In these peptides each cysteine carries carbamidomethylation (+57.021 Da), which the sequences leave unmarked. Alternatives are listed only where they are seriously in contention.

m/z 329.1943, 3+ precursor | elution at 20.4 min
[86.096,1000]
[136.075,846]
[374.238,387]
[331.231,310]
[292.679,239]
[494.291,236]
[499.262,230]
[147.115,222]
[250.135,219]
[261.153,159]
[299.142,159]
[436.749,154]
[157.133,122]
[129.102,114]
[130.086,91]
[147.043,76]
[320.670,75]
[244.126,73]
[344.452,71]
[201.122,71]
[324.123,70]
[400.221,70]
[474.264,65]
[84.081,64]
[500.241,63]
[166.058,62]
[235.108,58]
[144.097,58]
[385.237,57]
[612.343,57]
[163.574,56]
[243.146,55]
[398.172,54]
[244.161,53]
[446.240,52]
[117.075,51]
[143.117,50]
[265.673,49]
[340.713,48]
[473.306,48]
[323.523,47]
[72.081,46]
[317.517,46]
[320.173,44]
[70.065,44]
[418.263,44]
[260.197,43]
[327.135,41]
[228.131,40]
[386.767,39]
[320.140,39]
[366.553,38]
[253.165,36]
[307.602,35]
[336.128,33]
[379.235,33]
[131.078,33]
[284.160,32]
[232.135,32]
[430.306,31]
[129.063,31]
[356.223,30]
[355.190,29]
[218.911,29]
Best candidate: IRNDLLNK [90%]
Chemical formula: C42H76N14O13
Calculated mass: 984.5716 Da
Matched intensity: 48%
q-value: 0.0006
Protein: Steroid 17-alpha-hydroxylase/17,20 lyase (CYP17A1, P05093)
Measured neutral mass: 984.561 Da
Order taken from the database: R2-D4
Peaks accounted for: 86.096 = immonium L/I, 374.238 = y(3), 292.679 = y(5)-H2O²⁺, 499.262 = b(4), 147.115 = y(1), 250.135 = b(4)²⁺, 261.153 = y(2), 436.749 = y(7)²⁺, 129.102 = y(1)-H2O, 130.086 = y(1)-NH3, 244.126 = y(2)-NH3, 84.081 = immonium K-NH3, 612.343 = b(5), 243.146 = y(2)-H2O, 244.161 = y(4)²⁺, 323.523 = precursor-NH3³⁺, 228.131 = internal LN, 253.165 = b(2)-NH3, 131.078 = y(2)²⁺

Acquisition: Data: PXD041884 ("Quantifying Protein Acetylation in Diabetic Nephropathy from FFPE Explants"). The sample comes from Homo sapiens. The sample: material: kidney explant tissue (formalin-fixed paraffin-embedded); clinical group: diabetic kidney disease. The proteins were cleaved with trypsin. Mass spectrometer: 6550 iFunnel Q-TOF LC/MS. Fragmentation method: CID.